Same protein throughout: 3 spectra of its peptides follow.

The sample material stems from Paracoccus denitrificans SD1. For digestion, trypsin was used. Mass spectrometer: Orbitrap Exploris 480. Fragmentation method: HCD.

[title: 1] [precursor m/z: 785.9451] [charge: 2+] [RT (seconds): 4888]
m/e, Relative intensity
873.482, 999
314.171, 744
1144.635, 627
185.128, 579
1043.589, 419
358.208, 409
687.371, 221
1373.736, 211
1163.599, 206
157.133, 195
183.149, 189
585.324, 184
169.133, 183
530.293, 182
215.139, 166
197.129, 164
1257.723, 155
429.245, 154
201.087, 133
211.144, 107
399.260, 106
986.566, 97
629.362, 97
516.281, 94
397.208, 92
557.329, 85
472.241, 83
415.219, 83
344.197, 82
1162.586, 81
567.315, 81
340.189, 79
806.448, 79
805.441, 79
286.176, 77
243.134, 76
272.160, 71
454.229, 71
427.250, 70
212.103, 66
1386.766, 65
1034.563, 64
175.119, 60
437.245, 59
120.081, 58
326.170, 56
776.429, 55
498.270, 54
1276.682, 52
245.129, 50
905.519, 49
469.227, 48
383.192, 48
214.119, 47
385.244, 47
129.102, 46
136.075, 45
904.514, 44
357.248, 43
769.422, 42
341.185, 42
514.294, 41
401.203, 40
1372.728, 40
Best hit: IAEITGLPFVTAPNK - 0.99
Peak annotations:
m/z 120.081: Imm-F
m/z 129.102: y1-H2O
m/z 157.133: a2
m/z 183.149: int LP-CO
m/z 185.128: b2
m/z 197.129: int IT-H2O
m/z 201.087: int AE
m/z 211.144: int LP
m/z 212.103: int PN
m/z 215.139: int IT
m/z 243.134: int EI
m/z 245.129: int PF
m/z 272.160: int ITG
m/z 286.176: a3
m/z 314.171: b3
m/z 341.185: y3-NH3
m/z 344.197: int PFV
m/z 358.208: y3
m/z 385.244: int ITGL
m/z 401.203: int EITG
m/z 415.219: int AEIT
m/z 429.245: y4
m/z 437.245: y8++
m/z 516.281: int PFVTA
m/z 530.293: y5
m/z 557.329: a6
m/z 567.315: b6-H2O
m/z 585.324: b6
m/z 629.362: y6
m/z 776.429: y7
m/z 873.482: y8
m/z 986.566: y9
m/z 1043.589: y10
m/z 1144.635: y11
m/z 1257.723: y12
m/z 1386.766: y13

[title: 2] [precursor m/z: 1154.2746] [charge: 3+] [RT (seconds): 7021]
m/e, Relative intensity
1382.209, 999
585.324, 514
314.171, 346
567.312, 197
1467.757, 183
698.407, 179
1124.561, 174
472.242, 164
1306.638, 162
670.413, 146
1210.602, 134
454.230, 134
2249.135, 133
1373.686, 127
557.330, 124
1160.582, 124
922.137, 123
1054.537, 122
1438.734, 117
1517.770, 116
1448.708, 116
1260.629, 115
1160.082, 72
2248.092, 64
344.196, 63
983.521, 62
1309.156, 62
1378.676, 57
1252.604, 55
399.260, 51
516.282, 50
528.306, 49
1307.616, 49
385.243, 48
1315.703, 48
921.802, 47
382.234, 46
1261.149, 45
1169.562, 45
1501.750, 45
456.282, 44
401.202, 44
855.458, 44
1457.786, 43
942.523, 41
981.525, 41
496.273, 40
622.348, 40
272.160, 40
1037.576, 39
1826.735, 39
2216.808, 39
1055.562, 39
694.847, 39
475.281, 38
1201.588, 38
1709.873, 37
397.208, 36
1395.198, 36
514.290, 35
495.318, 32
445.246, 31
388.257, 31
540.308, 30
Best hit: IAEITGLPFVTAPNKFEALAAHDAMVMFSGALK - 0.99
Peak annotations:
m/z 272.160: int ITG
m/z 314.171: b3
m/z 344.196: int PFV
m/z 385.243: int ITGL
m/z 388.257: y4
m/z 401.202: int EITG
m/z 445.246: int PFVT
m/z 475.281: y5
m/z 516.282: int PFVTA
m/z 528.306: b5
m/z 557.330: a6
m/z 567.312: b6-H2O
m/z 585.324: b6
m/z 622.348: y6
m/z 670.413: a7
m/z 698.407: b7
m/z 942.523: b9
m/z 983.521: y9
m/z 1054.537: y10
m/z 1124.561: y21++
m/z 1160.082: y22++
m/z 1160.582: y22++ 13C
m/z 1169.562: y11
m/z 1201.588: y23-H2O++
m/z 1210.602: y23++
m/z 1306.638: y12
m/z 1373.686: y26-NH3++
m/z 1382.209: y26++
m/z 1438.734: y27++
m/z 1448.708: y14
m/z 1517.770: y29++
m/z 2248.092: y21

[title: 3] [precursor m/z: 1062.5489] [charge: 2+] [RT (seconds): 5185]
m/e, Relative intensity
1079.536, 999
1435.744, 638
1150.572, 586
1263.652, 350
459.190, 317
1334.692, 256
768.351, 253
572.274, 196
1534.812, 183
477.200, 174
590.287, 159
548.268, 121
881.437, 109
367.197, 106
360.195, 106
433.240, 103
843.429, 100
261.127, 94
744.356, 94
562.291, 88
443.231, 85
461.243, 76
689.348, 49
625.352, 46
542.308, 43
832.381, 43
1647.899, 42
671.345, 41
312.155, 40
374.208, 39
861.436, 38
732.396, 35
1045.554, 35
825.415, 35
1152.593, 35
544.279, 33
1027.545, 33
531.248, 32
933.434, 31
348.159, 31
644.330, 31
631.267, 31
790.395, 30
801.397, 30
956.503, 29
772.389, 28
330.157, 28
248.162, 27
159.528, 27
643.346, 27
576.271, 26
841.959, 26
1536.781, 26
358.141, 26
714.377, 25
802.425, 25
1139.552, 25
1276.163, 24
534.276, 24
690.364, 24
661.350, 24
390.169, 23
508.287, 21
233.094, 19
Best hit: ESLM[Oxidation]LVTALAPTIGYDNATK - 0.99
Peak annotations:
m/z 248.162: y2
m/z 261.127: int LM[Oxidation]
m/z 312.155: b3-H2O
m/z 348.159: int SLM[Oxidation]
m/z 360.195: int M[Oxidation]LV
m/z 374.208: int LM[Oxidation]L
m/z 433.240: y4
m/z 459.190: b4-H2O
m/z 461.243: int SLM[Oxidation]L
m/z 477.200: b4
m/z 548.268: y5
m/z 562.291: a5
m/z 572.274: b5-H2O
m/z 590.287: b5
m/z 625.352: b6-CH4SO
m/z 671.345: b6-H2O
m/z 689.348: b6
m/z 768.351: y7
m/z 772.389: b7-H2O
m/z 790.395: b7
m/z 843.429: b8-H2O
m/z 861.436: b8
m/z 881.437: y8
m/z 956.503: b9-H2O
m/z 1027.545: b10-H2O
m/z 1045.554: b10
m/z 1079.536: y10
m/z 1150.572: y11
m/z 1263.652: y12
m/z 1334.692: y13
m/z 1435.744: y14
m/z 1534.812: y15
m/z 1647.899: y16

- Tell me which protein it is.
  Fumarate hydratase class II (fumC, A1B3A9).

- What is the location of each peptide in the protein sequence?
  IAEITGLPFVTAPNK (251-265), IAEITGLPFVTAPNKFEALAAHDAMVMFSGALK (251-283), ESLMLVTALAPTIGYDNATK (405-424).

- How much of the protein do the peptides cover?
  53/465 residues (11%).